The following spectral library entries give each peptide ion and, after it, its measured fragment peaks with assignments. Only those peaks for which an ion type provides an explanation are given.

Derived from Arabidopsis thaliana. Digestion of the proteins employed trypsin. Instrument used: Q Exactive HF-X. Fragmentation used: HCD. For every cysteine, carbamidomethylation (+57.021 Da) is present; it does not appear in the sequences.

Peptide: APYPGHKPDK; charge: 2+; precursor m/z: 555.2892
110.071	100	imm H
129.103	22	y1-H2O
136.076	54	imm Y
141.102	41	a2
147.112	10	y1
169.097	67	b2
233.128	28	internal PY-CO
261.123	12	internal PY
266.160	12	internal HK
292.140	17	internal PGH
332.159	9	b3
359.191	22	y3
380.708	7	y7-H2O²⁺
389.713	22	y7²⁺
420.236	37	internal PGHK
487.284	9	y4
681.361	8	y6
778.420	62	y7
941.480	12	y8
How sure: 99%

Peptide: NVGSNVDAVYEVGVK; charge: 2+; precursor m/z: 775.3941
129.103	12	y1-H2O
136.076	100	imm Y
147.113	8	y1
186.124	87	a2
214.118	36	b2
254.113	10	b3-NH3
303.202	13	y3
402.270	15	y4
694.377	15	y6
864.483	7	y8
979.509	15	y9
1336.680	8	y13
How sure: 99%